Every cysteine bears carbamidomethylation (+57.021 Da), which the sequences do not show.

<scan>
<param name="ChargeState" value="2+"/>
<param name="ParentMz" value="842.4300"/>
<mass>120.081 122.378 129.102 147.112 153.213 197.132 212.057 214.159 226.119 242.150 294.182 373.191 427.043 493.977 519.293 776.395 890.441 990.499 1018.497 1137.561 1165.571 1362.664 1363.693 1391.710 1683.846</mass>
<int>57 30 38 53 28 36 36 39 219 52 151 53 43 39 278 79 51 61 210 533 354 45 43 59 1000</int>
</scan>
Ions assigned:
147.112  y1+ +K
294.182  y2+ +F
519.293  y4+ +PQ
776.395  b6+
890.441  b7+ +N
1018.497  b8+ +Q
1165.571  b9+ +F
129.102  y1-H2O+
990.499  a8+
1683.846  precursor+
373.191  int. QFP
120.081  imm F
Call: ERETFLNQFPQFK
Conf.: 0.99
Monoisotopic mass: 1682.8417 Da
Share of listed intensity explained: 66%
Bond coverage: 6 of 12
Neutral mass: 1682.845 Da

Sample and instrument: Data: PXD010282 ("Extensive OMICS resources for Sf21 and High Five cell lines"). Species in the dataset: Spodoptera frugiperda and Trichoplusia ni. Sample details: strain: High Five; material: cells; extract: tryptic peptides, high pH reversed-phase prefractionated; method: MaxQuant Andromeda peak list, HCD FTMS. The protein sample was treated with trypsin for digestion. Multiply charged fragments may be listed at their singly charged m/z, since the data were charge-deconvoluted.